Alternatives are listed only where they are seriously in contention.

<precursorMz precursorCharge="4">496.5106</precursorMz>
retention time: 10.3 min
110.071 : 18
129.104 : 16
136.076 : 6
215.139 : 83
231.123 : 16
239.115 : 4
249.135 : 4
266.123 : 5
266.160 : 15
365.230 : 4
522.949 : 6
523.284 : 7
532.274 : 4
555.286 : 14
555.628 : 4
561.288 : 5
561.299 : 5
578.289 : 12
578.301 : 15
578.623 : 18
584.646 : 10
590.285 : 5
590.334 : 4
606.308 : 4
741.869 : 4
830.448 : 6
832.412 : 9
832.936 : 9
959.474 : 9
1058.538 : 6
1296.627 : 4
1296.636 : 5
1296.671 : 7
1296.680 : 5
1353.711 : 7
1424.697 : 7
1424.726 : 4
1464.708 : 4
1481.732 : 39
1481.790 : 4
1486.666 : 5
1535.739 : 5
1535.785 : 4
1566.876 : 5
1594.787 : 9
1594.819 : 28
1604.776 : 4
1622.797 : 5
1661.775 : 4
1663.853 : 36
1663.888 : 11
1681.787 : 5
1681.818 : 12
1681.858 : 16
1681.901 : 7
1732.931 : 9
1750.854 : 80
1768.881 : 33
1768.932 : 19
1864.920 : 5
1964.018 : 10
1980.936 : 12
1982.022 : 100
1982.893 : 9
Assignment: KHKVYACEVTHQGLSSPV
Conf.: confident
Mods: none
Precursor error: +4.5 ppm
Matched intensity: 50%
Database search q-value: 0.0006
Residues the ladder does not order: K1-H2, K3-C7, T10-H11, P17-V18
Annotated peaks:
110.071 : 18 "H immonium"
129.104 : 16 "unknown"
136.076 : 6 "Y immonium"
215.139 : 83 "y(2)"
231.123 : 16 "unknown"
239.115 : 4 "TH internal"
249.135 : 4 "b(2)-NH3"
266.123 : 5 "HQ internal"
266.160 : 15 "b(2)"
365.230 : 4 "HKV internal"
522.949 : 6 "unknown"
523.284 : 7 "unknown"
532.274 : 4 "b(14)+++"
555.286 : 14 "unknown"
555.628 : 4 "unknown"
561.288 : 5 "b(15)+++"
561.299 : 5 "unknown"
578.289 : 12 "unknown"
578.301 : 15 "unknown"
578.623 : 18 "unknown"
584.646 : 10 "unknown"
590.285 : 5 "unknown"
590.334 : 4 "unknown"
606.308 : 4 "unknown"
741.869 : 4 "unknown"
830.448 : 6 "b(7)"
832.412 : 9 "b(15)-H2O++"
832.936 : 9 "unknown"
959.474 : 9 "b(8)"
1058.538 : 6 "b(9)"
1296.627 : 4 "unknown"
1296.636 : 5 "b(11)"
1296.671 : 7 "unknown"
1296.680 : 5 "unknown"
1353.711 : 7 "unknown"
1424.697 : 7 "b(12)"
1424.726 : 4 "unknown"
1464.708 : 4 "b(13)-NH3"
1481.732 : 39 "b(13)"
1481.790 : 4 "unknown"
1486.666 : 5 "unknown"
1535.739 : 5 "unknown"
1535.785 : 4 "unknown"
1566.876 : 5 "unknown"
1594.787 : 9 "unknown"
1594.819 : 28 "b(14)"
1604.776 : 4 "unknown"
1622.797 : 5 "unknown"
1661.775 : 4 "unknown"
1663.853 : 36 "b(15)-H2O"
1663.888 : 11 "unknown"
1681.787 : 5 "unknown"
1681.818 : 12 "unknown"
1681.858 : 16 "b(15)"
1681.901 : 7 "unknown"
1732.931 : 9 "unknown"
1750.854 : 80 "b(16)-H2O"
1768.881 : 33 "b(16)"
1768.932 : 19 "unknown"
1864.920 : 5 "unknown"
1964.018 : 10 "unknown"
1980.936 : 12 "unknown"
1982.022 : 100 "unknown"
1982.893 : 9 "unknown"

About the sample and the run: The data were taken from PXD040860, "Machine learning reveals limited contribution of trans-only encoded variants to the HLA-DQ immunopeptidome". The material is from Homo sapiens. Conditions of this sample: run type: fraction series; strain: IHW09090; material: HLA-homozygous B lymphoblastoid cells; medium: RPMI with 15% fetal bovine serum and sodium pyruvate; extract: HLA-DQ-bound peptides (SPVL3 antibody affinity eluate); fraction: RP-HPLC fraction 19. The experiment did not involve protease digestion of the sample. Instrument = TripleTOF 5600.